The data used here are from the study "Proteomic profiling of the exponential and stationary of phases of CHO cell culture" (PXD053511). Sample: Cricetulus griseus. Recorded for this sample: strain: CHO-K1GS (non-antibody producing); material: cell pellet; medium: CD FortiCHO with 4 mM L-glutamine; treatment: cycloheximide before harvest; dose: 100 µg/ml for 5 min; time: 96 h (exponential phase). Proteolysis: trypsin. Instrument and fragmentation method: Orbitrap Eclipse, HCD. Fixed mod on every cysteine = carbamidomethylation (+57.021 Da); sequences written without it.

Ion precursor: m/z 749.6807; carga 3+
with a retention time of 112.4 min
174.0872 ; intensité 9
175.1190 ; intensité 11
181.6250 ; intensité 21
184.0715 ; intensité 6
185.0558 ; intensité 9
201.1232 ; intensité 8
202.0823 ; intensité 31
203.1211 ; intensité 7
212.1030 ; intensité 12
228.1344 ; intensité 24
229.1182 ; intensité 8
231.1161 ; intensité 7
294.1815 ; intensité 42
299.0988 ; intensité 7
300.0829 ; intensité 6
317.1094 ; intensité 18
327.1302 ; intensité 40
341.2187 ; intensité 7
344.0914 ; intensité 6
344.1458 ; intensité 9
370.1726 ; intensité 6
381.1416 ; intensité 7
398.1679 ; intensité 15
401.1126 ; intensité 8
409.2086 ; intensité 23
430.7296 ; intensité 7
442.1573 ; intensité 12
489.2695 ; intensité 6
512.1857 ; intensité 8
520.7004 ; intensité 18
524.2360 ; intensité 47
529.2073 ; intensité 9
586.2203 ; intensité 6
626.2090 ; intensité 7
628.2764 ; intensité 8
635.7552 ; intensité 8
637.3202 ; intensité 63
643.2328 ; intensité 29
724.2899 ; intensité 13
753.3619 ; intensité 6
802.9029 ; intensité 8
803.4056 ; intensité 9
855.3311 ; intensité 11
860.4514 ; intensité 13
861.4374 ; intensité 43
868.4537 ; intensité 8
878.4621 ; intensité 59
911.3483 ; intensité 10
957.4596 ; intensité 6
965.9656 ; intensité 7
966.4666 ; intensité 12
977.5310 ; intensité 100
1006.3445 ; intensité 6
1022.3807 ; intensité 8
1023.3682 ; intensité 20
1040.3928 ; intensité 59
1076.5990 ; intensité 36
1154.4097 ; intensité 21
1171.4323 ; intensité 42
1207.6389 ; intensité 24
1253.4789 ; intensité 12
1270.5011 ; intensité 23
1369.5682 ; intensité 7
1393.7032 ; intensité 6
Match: NSDPNDPNGEMVVQLLDDFK (99%)
Modified residues: none; Share of listed intensity explained: 87%; Order taken from the database: N1-S2, P4-D6, P7-N8, Q14-L15, F19-K20
Annotation:
977.5310 → y8
637.3202 → y5
1040.3928 → b10
878.4621 → y7
524.2360 → y4
861.4374 → y7-NH3
1171.4323 → b11
294.1815 → y2
327.1302 → int DPN
1076.5990 → y9
202.0823 → b2
643.2328 → b6
228.1344 → int VQ
1207.6389 → y10
409.2086 → y3
1270.5011 → b12
1154.4097 → b11-NH3
1023.3682 → b10-NH3
317.1094 → b3
398.1679 → int PNGE
860.4514 → y7-H2O
966.4666 → y17(2+) M+1
212.1030 → int PN
442.1573 → int DPND
1253.4789 → b12-NH3
911.3483 → b9
803.4056 → y14(2+) M+1
344.1458 → int LDD
529.2073 → int PNGEM
185.0558 → b2-NH3
174.0872 → a2
229.1182 → int LD
802.9029 → y14(2+)
628.2764 → int PNGEMV
1022.3807 → b10-H2O
201.1232 → int LD-CO
1369.5682 → b13
430.7296 → y7-H2O(2+)
231.1161 → int MV
203.1211 → int MV-CO
965.9656 → y17(2+)
341.2187 → int VQL
299.0988 → b3-H2O
626.2090 → b6-NH3
300.0829 → b3-NH3
489.2695 → y8(2+)
1393.7032 → y12
184.0715 → b2-H2O
957.4596 → y17-NH3(2+)